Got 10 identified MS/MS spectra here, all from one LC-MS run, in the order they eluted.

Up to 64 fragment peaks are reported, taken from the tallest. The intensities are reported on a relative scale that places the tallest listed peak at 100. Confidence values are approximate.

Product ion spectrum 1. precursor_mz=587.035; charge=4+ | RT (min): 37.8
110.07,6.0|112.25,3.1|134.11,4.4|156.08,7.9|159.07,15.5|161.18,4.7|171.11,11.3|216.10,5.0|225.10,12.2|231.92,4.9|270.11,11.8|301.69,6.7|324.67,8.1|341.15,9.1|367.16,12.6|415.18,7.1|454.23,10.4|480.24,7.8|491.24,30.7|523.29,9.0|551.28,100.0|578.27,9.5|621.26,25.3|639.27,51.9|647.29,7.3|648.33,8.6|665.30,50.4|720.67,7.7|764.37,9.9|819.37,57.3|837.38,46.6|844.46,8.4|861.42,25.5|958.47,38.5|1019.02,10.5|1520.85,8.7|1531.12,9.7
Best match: HSPTSEPTPPGDALPPVSSPHTH
Confidence: very likely, 90%
Formula: C102H153N29O35
Theoretical neutral mass: 2344.1084 Da
Assigned peaks: y1 at 156.08, y4 at 491.24, y5 at 578.27, y6 at 665.30, y7 at 764.37, y8 at 861.42, y9 at 958.47, b2 at 225.10, b6 at 639.27, b8 at 837.38, y6-H2O at 647.29, b6-H2O at 621.26, b8-H2O at 819.37, internal-PGD at 270.11, internal-PGDA at 341.15, internal-PPGD at 367.16, internal-PGDAL at 454.23, internal-PPGDAL at 551.28, imm H at 110.07

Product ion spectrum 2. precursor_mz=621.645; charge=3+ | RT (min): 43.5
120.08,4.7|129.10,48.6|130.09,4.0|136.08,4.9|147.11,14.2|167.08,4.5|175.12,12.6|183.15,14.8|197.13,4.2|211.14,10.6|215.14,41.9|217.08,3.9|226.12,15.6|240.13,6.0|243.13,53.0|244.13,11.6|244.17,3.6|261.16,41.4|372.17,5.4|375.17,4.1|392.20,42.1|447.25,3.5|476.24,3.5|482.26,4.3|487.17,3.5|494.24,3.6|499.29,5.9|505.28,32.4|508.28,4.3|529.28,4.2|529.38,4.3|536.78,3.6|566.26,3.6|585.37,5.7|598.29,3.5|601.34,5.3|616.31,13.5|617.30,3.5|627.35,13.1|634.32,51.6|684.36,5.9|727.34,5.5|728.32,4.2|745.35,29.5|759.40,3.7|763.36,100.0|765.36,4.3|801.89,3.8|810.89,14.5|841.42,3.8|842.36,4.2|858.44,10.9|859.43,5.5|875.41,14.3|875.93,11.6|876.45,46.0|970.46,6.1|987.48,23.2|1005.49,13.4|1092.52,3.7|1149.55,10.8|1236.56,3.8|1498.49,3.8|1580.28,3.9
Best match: LEKQQSGSELEELMNK
Confidence: near certain, 99%
Formula: C77H131N21O30S
Theoretical neutral mass: 1861.9091 Da
Assigned peaks: y1 at 147.11, y2 at 261.16, y3 at 392.20, y4 at 505.28, y5 at 634.32, y6 at 763.36, y7 at 876.45, y8 at 1005.49, y9 at 1092.52, y10 at 1149.55, y11 at 1236.56, y14 2+ at 810.89, y15 2+ at 875.41, b2 at 243.13, b4 at 499.29, b5 at 627.35, b8 at 858.44, b9 at 987.48, b9 2+ at 494.24, b14 2+ at 801.89, y1-H2O at 129.10, y1-NH3 at 130.09, y2-NH3 at 244.13, y3-NH3 at 375.17, y5-H2O at 616.31, y5-NH3 at 617.30, y6-H2O at 745.35, y7-NH3 at 859.43, y10-H2O 2+ at 566.26, b4-NH3 at 482.26, b9-NH3 at 970.46, a2 at 215.14, internal-SE at 217.08, internal-ELE at 372.17

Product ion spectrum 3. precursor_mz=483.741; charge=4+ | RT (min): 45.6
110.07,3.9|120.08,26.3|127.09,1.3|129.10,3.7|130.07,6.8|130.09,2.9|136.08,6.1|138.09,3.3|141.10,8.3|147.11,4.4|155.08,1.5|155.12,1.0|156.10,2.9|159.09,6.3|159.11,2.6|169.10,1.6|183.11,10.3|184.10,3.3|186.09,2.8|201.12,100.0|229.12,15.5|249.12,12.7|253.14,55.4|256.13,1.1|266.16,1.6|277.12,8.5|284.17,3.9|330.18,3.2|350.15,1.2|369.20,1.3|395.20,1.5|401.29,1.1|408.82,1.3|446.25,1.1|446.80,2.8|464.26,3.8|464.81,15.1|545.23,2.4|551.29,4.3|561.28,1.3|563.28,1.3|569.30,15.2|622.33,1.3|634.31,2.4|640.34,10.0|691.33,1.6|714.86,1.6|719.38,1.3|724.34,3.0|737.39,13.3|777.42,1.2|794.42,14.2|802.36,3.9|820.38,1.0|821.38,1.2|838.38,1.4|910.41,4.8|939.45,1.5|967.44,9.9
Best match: FEQAGQKYWGPASPTHK
Confidence: near certain, 99%
Formula: C89H126N24O25
Theoretical neutral mass: 1930.9326 Da
Assigned peaks: y1 at 147.11, y2 at 284.17, y5 at 569.30, y6 at 640.34, y7 at 737.39, y7 2+ at 369.20, y8 at 794.42, b2 at 277.12, b7 2+ at 395.20, y1-H2O at 129.10, y1-NH3 at 130.09, y2-H2O at 266.16, y4-H2O at 464.26, y5-H2O at 551.29, y6-H2O at 622.33, y7-H2O at 719.38, y10-H2O 2+ at 563.28, a2 at 249.12, internal-PAS at 256.13, imm H at 110.07, imm F at 120.08, imm Y at 136.08, imm W at 159.09

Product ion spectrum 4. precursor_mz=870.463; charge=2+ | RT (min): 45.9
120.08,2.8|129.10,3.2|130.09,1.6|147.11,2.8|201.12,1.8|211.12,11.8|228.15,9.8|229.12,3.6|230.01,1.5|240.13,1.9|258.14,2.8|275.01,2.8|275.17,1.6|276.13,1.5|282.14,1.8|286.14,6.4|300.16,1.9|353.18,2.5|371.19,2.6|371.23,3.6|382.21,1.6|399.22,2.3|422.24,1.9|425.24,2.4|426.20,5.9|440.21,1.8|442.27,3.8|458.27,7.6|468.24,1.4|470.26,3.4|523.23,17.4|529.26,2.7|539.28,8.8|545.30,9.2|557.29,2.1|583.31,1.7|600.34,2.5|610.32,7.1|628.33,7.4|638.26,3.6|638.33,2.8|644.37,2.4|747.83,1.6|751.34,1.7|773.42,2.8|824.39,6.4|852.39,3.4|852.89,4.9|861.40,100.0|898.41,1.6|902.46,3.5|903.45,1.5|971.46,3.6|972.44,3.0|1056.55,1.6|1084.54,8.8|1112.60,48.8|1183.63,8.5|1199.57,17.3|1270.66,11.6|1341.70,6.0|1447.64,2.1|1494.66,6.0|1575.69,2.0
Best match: VEGLASAPIEEVSPVSR
Confidence: near certain, 99%
Formula: C75H126N20O27
Theoretical neutral mass: 1738.9101 Da
Assigned peaks: y4 at 458.27, y5 at 545.30, y6 at 644.37, y7 at 773.42, y8 at 902.46, y10 at 1112.60, y11 at 1183.63, y12 at 1270.66, y13 at 1341.70, b2 at 229.12, b3 at 286.14, b4 at 399.22, b5 at 470.26, b6 at 557.29, b7 at 628.33, y11-H2O 2+ at 583.31, b6-H2O at 539.28, b7-H2O at 610.32, a2 at 201.12, a3 at 258.14, a4 at 371.23, a5 at 442.27, a7 at 600.34, internal-EGL-H2O at 282.14, internal-EGL at 300.16

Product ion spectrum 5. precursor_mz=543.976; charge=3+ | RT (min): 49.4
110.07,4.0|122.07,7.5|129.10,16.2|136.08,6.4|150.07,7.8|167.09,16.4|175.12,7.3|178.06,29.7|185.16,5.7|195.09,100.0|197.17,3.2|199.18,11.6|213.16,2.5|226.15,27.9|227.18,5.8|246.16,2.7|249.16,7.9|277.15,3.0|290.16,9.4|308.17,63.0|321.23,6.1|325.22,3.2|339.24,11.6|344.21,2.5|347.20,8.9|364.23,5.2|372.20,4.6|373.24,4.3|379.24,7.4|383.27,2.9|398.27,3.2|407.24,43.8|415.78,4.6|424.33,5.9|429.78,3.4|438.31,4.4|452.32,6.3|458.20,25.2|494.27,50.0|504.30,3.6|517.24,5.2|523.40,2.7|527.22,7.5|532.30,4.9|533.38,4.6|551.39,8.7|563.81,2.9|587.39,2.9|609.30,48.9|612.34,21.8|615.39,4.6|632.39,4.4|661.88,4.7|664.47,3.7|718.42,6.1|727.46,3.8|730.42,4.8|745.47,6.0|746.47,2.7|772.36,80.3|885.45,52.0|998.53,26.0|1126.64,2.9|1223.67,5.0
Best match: [+42.0106]-AKYVKILYDFTAR
Confidence: very likely, 90%
Formula: C78H120N18O20
Theoretical neutral mass: 1628.8926 Da
Assigned peaks: y1 at 175.12, y2 at 246.16, y3 at 347.20, y4 at 494.27, y5 at 609.30, y6 at 772.36, y7 at 885.45, y8 at 998.53, y9 2+ at 563.81, b7 2+ at 429.78, b6-H2O at 727.46, imm Y at 136.08

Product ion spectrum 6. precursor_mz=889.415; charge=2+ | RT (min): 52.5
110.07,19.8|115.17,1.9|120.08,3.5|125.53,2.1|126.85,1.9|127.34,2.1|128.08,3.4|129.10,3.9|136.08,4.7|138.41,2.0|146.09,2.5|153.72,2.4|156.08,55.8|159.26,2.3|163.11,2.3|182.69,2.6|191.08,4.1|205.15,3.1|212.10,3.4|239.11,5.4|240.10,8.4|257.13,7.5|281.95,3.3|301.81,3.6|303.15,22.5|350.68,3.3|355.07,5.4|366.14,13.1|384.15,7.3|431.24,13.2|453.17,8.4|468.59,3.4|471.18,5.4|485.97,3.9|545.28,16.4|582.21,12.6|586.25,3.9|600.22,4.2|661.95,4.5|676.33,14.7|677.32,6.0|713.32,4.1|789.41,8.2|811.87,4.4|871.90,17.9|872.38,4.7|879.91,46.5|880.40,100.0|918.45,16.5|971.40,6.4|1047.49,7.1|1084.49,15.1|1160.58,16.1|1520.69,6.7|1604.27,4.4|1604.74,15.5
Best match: QQSGSELEELMNKFH as its M+1 isotope
Confidence: very likely, 90%
Formula: C75H117N21O27S
Theoretical neutral mass: 1775.8148 Da
Assigned peaks: y1 at 156.08, y2 at 303.15, y3 at 431.24, y4 at 545.28, y5 at 676.33, y6 at 789.41, y7 at 918.45, y8 at 1047.49, y9 at 1160.58, y13 at 1520.69, b2 at 257.13, b2-H2O at 239.11, b2-NH3 at 240.10, b4-NH3 at 384.15, b5-NH3 at 471.18, b6-NH3 at 600.22, b7-NH3 at 713.32, b9-NH3 at 971.40, b10-NH3 at 1084.49, b14-NH3 at 1604.74, precursor-H2O 2+ at 879.91, precursor-NH3 2+ at 880.40, imm H at 110.07, imm F at 120.08

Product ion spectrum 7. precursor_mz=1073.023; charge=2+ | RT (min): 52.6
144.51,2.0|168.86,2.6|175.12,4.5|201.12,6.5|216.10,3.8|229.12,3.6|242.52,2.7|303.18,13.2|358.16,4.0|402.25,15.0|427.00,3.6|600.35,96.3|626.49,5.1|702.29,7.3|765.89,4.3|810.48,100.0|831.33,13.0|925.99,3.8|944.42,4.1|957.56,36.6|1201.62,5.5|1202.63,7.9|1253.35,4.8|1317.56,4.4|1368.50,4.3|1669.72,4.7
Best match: DIESQEELEDFPLPTVQR
Confidence: near certain, 99%
Formula: C93H145N23O35
Theoretical neutral mass: 2144.0273 Da
Assigned peaks: y1 at 175.12, y2 at 303.18, y3 at 402.25, y5 at 600.35, y7 at 810.48, y8 at 957.56, y10 at 1201.62, b2 at 229.12, b3 at 358.16, b6 at 702.29, b7 at 831.33, b8 at 944.42, b11-H2O at 1317.56, a2 at 201.12, internal-SQ at 216.10, y10 13C at 1202.63

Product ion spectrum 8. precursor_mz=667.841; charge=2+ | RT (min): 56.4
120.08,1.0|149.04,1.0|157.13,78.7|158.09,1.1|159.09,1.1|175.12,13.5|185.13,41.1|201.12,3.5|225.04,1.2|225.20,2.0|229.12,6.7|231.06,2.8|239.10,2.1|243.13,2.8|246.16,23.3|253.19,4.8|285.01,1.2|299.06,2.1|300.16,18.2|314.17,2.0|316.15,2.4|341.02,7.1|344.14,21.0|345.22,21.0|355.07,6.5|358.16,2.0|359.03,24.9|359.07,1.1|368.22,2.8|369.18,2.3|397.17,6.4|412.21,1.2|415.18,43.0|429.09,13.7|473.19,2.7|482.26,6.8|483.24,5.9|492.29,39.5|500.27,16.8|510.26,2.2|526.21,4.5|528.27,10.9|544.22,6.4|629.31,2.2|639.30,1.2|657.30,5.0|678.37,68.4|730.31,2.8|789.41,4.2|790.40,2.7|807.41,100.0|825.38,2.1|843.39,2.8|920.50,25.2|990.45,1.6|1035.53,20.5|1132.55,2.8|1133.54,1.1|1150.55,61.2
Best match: ALDDIEWFVAR
Confidence: near certain, 99%
Formula: C62H91N15O18
Theoretical neutral mass: 1333.6667 Da
Assigned peaks: y1 at 175.12, y2 at 246.16, y3 at 345.22, y4 at 492.29, y5 at 678.37, y6 at 807.41, y7 at 920.50, y8 at 1035.53, y9 at 1150.55, b2 at 185.13, b3 at 300.16, b4 at 415.18, b5 at 528.27, b6 at 657.30, b7 at 843.39, b8 at 990.45, y1-NH3 at 158.09, y6-H2O at 789.41, y9-H2O at 1132.55, b4-H2O at 397.17, b5-H2O at 510.26, b6-H2O at 639.30, b7-H2O at 825.38, a2 at 157.13, a5 at 500.27, a6 at 629.31, internal-LD-CO at 201.12, internal-LD at 229.12, internal-DD at 231.06, internal-IE at 243.13, internal-LDD at 344.14, internal-DIE at 358.16, internal-DDIE at 473.19, imm F at 120.08, imm W at 159.09

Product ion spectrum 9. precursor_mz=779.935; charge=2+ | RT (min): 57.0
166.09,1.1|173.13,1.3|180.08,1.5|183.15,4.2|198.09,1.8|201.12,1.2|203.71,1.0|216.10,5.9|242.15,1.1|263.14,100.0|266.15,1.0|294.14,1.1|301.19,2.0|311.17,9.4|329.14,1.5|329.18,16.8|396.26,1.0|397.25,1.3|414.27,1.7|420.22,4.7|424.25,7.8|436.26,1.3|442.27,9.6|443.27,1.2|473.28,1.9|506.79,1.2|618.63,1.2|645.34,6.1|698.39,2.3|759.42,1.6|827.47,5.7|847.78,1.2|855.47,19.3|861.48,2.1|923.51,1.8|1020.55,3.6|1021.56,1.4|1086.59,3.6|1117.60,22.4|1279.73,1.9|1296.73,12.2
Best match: QSILPPPQGPAPIPF
Confidence: near certain, 98%
Formula: C75H115N17O19
Theoretical neutral mass: 1557.8555 Da
Assigned peaks: y1 at 166.09, y2 at 263.14, y4 at 473.28, y7 at 698.39, y9 at 923.51, y10 at 1020.55, y11 at 1117.60, b2 at 216.10, b3 at 329.18, b4 at 442.27, b8 at 861.48, b11 at 1086.59, b13 at 1296.73, b2-H2O at 198.09, b3-H2O at 311.17, b4-H2O at 424.25, b13-NH3 at 1279.73, a3 at 301.19, a4 at 414.27, internal-SI-CO at 173.13, internal-SI at 201.12, internal-PAP at 266.15, internal-PPPQ at 420.22

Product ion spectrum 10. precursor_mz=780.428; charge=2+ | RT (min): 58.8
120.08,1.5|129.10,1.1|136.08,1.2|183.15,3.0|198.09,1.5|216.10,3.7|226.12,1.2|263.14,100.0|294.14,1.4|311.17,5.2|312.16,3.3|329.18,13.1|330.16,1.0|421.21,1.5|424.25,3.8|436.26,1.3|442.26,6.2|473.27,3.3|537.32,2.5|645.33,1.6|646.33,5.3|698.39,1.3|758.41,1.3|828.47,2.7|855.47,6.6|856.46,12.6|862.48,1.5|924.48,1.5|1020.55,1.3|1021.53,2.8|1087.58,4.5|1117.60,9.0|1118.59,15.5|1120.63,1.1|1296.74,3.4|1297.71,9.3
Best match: QSILPPPQ[+0.9840]GPAPIPF
Confidence: near certain, 99%
Formula: C75H114N16O20
Theoretical neutral mass: 1558.8395 Da
Assigned peaks: y2 at 263.14, y4 at 473.27, y7 at 698.39, y9 at 924.48, y10 at 1021.53, y11 at 1118.59, b2 at 216.10, b3 at 329.18, b4 at 442.26, b11 at 1087.58, b13 at 1297.71, b2-H2O at 198.09, b3-H2O at 311.17, b3-NH3 at 312.16, b4-H2O at 424.25, internal-GPA at 226.12, internal-PPPQ[+0.9840] at 421.21, imm F at 120.08

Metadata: Material from Homo sapiens was analysed. Peptide fragmentation: HCD.